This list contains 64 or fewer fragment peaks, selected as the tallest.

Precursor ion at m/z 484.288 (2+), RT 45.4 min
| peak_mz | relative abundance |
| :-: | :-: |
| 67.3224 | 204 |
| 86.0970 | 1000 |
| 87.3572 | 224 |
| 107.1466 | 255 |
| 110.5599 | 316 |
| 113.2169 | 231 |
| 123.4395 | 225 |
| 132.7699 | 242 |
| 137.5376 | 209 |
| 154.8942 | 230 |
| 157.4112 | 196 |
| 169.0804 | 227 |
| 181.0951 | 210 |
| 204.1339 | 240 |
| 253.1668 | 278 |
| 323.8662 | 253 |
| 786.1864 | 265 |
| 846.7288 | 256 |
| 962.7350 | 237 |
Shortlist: {"THKLGNLGK": 0.60}
Ions assigned:
* 86.0970 = L/I immonium
* 204.1339 = y2

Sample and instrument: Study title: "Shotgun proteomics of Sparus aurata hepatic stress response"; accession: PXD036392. The sample under study is from Sparus aurata. Sample details: material: liver; trial: net handling; time: 45 days. Digestion: trypsin. These spectra were measured on Q Exactive.